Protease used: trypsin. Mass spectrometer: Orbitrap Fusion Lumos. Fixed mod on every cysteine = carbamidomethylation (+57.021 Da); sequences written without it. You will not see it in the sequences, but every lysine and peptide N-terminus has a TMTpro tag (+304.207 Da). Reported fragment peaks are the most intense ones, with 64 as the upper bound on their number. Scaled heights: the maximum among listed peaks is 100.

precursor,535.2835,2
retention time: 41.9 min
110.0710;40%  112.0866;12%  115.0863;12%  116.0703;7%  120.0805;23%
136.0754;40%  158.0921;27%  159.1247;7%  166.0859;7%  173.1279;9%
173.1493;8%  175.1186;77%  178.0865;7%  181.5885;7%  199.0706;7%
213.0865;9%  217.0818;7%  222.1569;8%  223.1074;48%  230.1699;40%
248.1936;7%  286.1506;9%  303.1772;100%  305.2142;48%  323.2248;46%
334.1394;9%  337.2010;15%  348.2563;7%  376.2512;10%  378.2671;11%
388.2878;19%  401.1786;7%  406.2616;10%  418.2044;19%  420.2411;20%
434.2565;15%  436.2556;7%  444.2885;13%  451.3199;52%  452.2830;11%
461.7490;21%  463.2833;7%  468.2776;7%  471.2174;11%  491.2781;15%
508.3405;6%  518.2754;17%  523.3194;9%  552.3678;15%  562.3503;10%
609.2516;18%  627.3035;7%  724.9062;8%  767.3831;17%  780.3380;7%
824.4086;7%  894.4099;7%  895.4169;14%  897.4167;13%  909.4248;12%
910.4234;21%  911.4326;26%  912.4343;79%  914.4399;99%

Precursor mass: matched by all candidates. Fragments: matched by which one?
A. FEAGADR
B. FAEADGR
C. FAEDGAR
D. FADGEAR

Best fit: C

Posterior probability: 99%
Peak identities:
| m/z | ion |
|---|---|
| 112.0866 | Imm-R-NH3 |
| 120.0805 | Imm-F |
| 158.0921 | y1-NH3 |
| 175.1186 | y1 |
| 286.1506 | y3-NH3 |
| 303.1772 | y3 |
| 305.2142 | tag ion |
| 401.1786 | y4-NH3 |
| 418.2044 | y4 |
| 452.2830 | b1 |
| 523.3194 | b2 |
| 767.3831 | b4 |
| 824.4086 | b5 |